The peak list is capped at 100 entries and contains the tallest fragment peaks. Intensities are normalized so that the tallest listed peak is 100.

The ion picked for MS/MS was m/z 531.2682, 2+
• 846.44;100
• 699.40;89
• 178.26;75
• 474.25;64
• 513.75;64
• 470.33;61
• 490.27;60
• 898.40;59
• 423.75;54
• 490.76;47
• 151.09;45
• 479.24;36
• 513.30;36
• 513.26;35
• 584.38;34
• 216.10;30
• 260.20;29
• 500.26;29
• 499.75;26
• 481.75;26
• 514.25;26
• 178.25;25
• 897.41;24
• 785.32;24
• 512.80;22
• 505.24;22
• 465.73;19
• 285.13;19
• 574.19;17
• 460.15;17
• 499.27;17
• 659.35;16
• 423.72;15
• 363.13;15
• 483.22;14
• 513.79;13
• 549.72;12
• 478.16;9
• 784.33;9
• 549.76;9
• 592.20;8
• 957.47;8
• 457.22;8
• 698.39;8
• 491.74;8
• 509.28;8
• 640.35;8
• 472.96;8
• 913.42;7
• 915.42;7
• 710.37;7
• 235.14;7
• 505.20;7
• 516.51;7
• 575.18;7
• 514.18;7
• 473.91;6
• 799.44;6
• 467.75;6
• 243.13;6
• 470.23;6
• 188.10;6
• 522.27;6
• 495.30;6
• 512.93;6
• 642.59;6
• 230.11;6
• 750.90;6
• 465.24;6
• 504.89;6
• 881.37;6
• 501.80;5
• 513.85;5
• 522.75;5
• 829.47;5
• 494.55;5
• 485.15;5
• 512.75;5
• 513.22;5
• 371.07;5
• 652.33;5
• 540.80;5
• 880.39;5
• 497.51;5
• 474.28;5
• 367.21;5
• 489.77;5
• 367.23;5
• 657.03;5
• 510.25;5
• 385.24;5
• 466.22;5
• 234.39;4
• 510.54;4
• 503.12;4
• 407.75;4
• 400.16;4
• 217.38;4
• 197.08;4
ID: NTM[Oxidation]DNPLLK - near certain
Mods: oxidation on M3; Elemental formula: C44H76N12O16S; Calculated mass: 1060.5223 Da; Error: -0.4 ppm; Matched intensity: 39%; Bond coverage: 7 of 8; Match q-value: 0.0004; Organism: Homo sapiens; Neutral mass: 1060.522 Da; Order not shown by the fragments: P6-L7
Peak annotations: a2 (188.10), b2 (216.10), y2 (260.20), b3 (363.13), y7^2 (423.72), b4-H2O (460.15), y8-H2O^2 (465.24), y4 (470.33), y8^2 (474.25), b4 (478.16), parent-CH4SO^2 (499.27), parent-NH3^2 (522.75), b5-H2O (574.19), b5-NH3 (575.18), y5 (584.38), b5 (592.20), y6 (699.40), b7-H2O (784.33), b7-NH3 (785.32), y7 (846.44), b8-H2O (897.41), b8-NH3 (898.40), b8 (915.42)

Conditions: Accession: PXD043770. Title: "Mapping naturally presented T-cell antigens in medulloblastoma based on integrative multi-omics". The material is from Homo sapiens. The sample: material: brain tumor tissue; clinical group: medulloblastoma; extract: HLA class I immunoprecipitation (W6/32). The workflow contained no protease digestion step. The fragmentation method was CID, and the measurements were made on Orbitrap Fusion Lumos.